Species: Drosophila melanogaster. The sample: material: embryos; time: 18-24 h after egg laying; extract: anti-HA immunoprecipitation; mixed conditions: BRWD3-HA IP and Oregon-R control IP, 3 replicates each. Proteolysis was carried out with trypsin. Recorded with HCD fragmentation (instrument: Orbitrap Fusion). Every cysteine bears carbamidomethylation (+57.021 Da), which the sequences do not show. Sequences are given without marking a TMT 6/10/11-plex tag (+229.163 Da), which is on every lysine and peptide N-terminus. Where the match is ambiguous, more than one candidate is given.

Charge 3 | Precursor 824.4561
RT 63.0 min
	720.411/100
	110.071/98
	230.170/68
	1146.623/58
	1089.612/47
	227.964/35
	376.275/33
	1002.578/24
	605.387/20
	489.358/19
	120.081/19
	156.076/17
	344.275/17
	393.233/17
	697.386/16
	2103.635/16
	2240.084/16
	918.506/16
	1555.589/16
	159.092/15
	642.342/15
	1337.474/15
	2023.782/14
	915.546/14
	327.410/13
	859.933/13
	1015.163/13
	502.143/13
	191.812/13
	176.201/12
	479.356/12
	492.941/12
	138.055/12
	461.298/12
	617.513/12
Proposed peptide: YVLDPTVEHVSSGPSGQIK [99%]
PTMs: only the fixed ones
Chemical formula: C105[13C]8H181N25[15N]2O34
Calculated monoisotopic mass: 2470.3473 Da
Mass error: -0.3 ppm
Bonds covered: 11 of 18
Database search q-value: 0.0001
Order not shown by the fragments: V2-L3, P5-T6, V7-E8, G13-Q17
Explained peaks:
	720.411/100 b4+
	110.071/98 imm H
	230.170/68 tag ion
	1146.623/58 b8+
	1089.612/47 y9+
	227.964/35 ?
	376.275/33 y1+
	1002.578/24 y8+
	605.387/20 b3+
	489.358/19 y2+
	120.081/19 ?
	156.076/17 ?
	344.275/17 ?
	393.233/17 b1+
	697.386/16 ?
	2103.635/16 ?
	2240.084/16 ?
	918.506/16 b6+
	1555.589/16 ?
	159.092/15 ?
	642.342/15 b9++
	1337.474/15 ?
	2023.782/14 ?
	915.546/14 y7+
	327.410/13 ?
	859.933/13 ?
	1015.163/13 ?
	502.143/13 ?
	191.812/13 ?
	176.201/12 ?
	479.356/12 ?
	492.941/12 ?
	138.055/12 ?
	461.298/12 ?
	617.513/12 ?